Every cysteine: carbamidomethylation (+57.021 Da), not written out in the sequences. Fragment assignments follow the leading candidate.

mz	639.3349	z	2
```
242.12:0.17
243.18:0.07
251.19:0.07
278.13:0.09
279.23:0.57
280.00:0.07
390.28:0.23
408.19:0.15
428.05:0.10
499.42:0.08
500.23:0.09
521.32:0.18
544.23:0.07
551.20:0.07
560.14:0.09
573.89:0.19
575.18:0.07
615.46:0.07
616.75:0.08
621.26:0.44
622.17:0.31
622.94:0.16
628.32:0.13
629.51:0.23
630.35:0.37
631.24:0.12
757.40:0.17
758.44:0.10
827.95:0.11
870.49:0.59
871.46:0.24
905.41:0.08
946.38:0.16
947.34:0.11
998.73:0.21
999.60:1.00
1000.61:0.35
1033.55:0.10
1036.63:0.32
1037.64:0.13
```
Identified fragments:
279.23: y2+ +FL
408.19: y3+ +E
521.32: y4+ +I
1036.63: y8+
242.12: b2+ +LQ
499.42: b4+ +KE
628.32: b5+ +E
757.40: b6+ +E
870.49: b7+ +I
999.60: b8+ +E
500.23: b8++
390.28: y3-H2O+
573.89: b9++ or y9-H2O++
630.35: precursor-H2O++
758.44: b6+ M+1
871.46: b7+ M+1
1000.61: b8+ M+1
1037.64: y8+ M+1
Assignment: LQKEEEIEFL
Confidence: 99%
Modifications: none
Formula: C58H92N12O20
Error: +0.1 ppm
Share of listed intensity explained: 64%
Backbone bonds with an ion: 6 of 9
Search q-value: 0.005
Organism: Homo sapiens
Measured neutral mass: 1276.655 Da
Order taken from the database: L1-Q2, K3-E4, F9-L10

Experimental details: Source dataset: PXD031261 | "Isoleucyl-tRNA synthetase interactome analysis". The sample analysed here came from Homo sapiens. Experimental condition: strain: HEK293T; material: cells; extract: anti-Flag affinity purification eluate, in-gel tryptic digest. The enzyme used for digestion was trypsin. Instrument: Orbitrap Fusion Lumos (fragmentation by CID). Fragment m/z values are accurate only to about 0.5.